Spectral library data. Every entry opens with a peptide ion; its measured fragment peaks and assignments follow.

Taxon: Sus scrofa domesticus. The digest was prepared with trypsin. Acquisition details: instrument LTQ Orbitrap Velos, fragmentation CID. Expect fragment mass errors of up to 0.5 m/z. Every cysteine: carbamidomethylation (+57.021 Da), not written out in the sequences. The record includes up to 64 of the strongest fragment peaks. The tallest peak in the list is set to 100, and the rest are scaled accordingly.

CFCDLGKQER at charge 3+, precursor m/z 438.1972
<175.20, 20> = y1
<185.12, 4>
<186.17, 7>
<189.00, 7>
<195.14, 3>
<201.04, 4>
<217.69, 5>
<219.28, 4>
<225.43, 4>
<234.57, 10>
<245.50, 4>
<262.17, 7>
<263.23, 21>
<264.18, 4>
<274.31, 7>
<280.23, 39> = a2
<281.23, 4>
<292.21, 4>
<297.30, 4>
<300.70, 6>
<308.22, 13> = b2
<309.33, 12>
<318.31, 4>
<319.11, 5>
<319.85, 5>
<323.08, 4>
<334.27, 6>
<349.93, 7>
<354.96, 4>
<363.20, 5>
<365.84, 100> = y6^2+
<381.98, 5>
<384.79, 7>
<389.04, 4>
<401.31, 5>
<402.26, 9>
<403.45, 6>
<407.57, 11>
<415.38, 5>
<451.35, 5>
<479.98, 8>
<480.80, 3>
<492.24, 6>
<495.44, 13>
<497.76, 7>
<503.46, 60> = y8^2+
<504.33, 22>
<505.06, 6>
<515.85, 4>
<535.39, 5>
<536.71, 4>
<560.40, 5> = y4
<561.63, 6>
<565.27, 15> = b4-18
<569.88, 6>
<577.13, 29> = y9^2+
<583.32, 20> = b4
<585.21, 5>
<586.50, 5>
<617.56, 10> = y5
<642.82, 9>
<736.75, 4>
<737.46, 3>
<845.60, 3> = y7
Confidence in the match: 0.99

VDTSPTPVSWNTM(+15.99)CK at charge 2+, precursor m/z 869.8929
<268.16, 11>
<340.26, 7>
<350.22, 10>
<351.28, 9>
<355.53, 7>
<367.32, 7>
<385.32, 28> = b4-18
<395.32, 10>
<411.25, 8>
<454.20, 10> = y3
<482.35, 7> = b5-18
<491.30, 8>
<505.34, 8>
<551.02, 14>
<569.72, 18> = y9^2+
<570.56, 10>
<579.93, 9>
<583.24, 14> = b6-18
<584.20, 13>
<588.32, 7>
<601.31, 15> = b6
<602.41, 9>
<625.73, 7>
<637.39, 9>
<645.11, 7>
<647.34, 8>
<651.27, 20> = y5-18
<659.97, 39> = y11-18^2+
<669.09, 86> = y11^2+
<669.93, 7>
<680.61, 7>
<696.62, 8>
<706.52, 8>
<710.36, 9>
<712.94, 9>
<736.19, 12>
<739.86, 12>
<745.49, 8>
<791.50, 12>
<792.55, 9>
<831.45, 8>
<837.86, 13>
<838.67, 21>
<907.58, 7>
<942.43, 48> = y7
<943.57, 38>
<944.66, 27>
<954.68, 9>
<1031.84, 19>
<1070.76, 23>
<1075.65, 15>
<1084.94, 7>
<1121.04, 9>
<1125.35, 11>
<1138.56, 100> = y9
<1139.49, 67> = y9 13C
<1140.63, 15>
<1168.59, 9>
<1232.94, 8>
<1239.59, 25> = y10
<1250.59, 7>
<1336.77, 34> = y11
<1337.69, 27> = y11 13C
<1639.83, 7> = y14
Confidence in the match: 0.99

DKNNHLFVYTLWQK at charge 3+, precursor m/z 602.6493
<247.11, 9>
<281.19, 10>
<300.28, 11>
<315.13, 11>
<336.01, 14>
<338.75, 15>
<347.91, 27>
<349.03, 17>
<361.73, 13> = b6^2+
<362.37, 14>
<378.04, 11>
<421.27, 18>
<435.94, 10>
<441.37, 9>
<461.26, 27> = y3
<462.57, 25>
<471.06, 10>
<476.67, 11>
<479.25, 12>
<484.89, 30> = b8^2+
<485.80, 20>
<500.01, 11>
<502.51, 11>
<508.79, 15>
<516.90, 14>
<520.33, 13>
<538.53, 28>
<543.88, 15>
<555.95, 13>
<558.00, 12>
<558.75, 15>
<564.59, 51> = y13^3+
<566.61, 13> = b9^2+
<574.21, 45> = y4
<575.37, 20> = y4 13C
<576.34, 9>
<609.22, 32> = b5
<616.53, 14>
<650.44, 11>
<664.36, 12> = b11-18^2+
<669.05, 11>
<673.45, 22> = b11^2+
<674.70, 17>
<675.44, 58> = y5
<676.44, 15> = y5 13C
<685.06, 10>
<722.38, 37> = b6
<723.48, 10> = b6 13C
<765.18, 10>
<766.58, 10> = b12^2+
<782.14, 25> = y12^2+
<815.46, 9>
<824.59, 9>
<830.79, 18>
<838.48, 100> = y6
<839.48, 29> = y6 13C
<910.60, 13>
<937.54, 31> = y7
<938.75, 22>
<945.64, 13>
<968.43, 19> = b8
<1084.68, 33> = y8
<1085.69, 30>
<1215.77, 10>
Confidence in the match: 0.99

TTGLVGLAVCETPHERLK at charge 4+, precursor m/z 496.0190
<175.18, 7> = a2
<200.15, 5>
<233.28, 5>
<304.28, 5>
<340.05, 6>
<341.30, 6>
<352.35, 5>
<357.91, 5>
<364.29, 5>
<398.25, 5>
<406.86, 6>
<407.47, 12>
<416.71, 8>
<418.05, 8>
<420.17, 6>
<424.05, 5>
<435.72, 5>
<438.79, 15>
<443.07, 8>
<447.60, 15> = y11^3+
<449.29, 5>
<450.56, 8>
<452.29, 6>
<456.71, 10>
<459.58, 5>
<462.99, 8>
<463.62, 8>
<464.67, 10>
<466.36, 10>
<467.17, 5>
<469.51, 8>
<501.83, 12>
<505.56, 19> = y8^2+
<529.42, 13> = b6
<530.34, 7>
<539.17, 8>
<543.41, 6>
<550.19, 5>
<565.54, 5>
<577.45, 5>
<585.42, 100> = y9^2+
<586.32, 8>
<591.73, 5>
<593.87, 13> = y16^3+
<599.43, 6>
<606.43, 17>
<607.61, 7>
<612.46, 7>
<616.79, 5>
<617.40, 5>
<624.79, 15>
<625.48, 9>
<629.92, 10>
<635.07, 55> = y10^2+
<642.53, 29> = b7
<643.68, 5> = b7 13C
<655.03, 6>
<670.55, 56> = y11^2+
<675.71, 9>
<678.55, 5>
<713.48, 29> = b8
<727.53, 7>
<756.10, 4>
<805.70, 6>
Confidence in the match: 0.98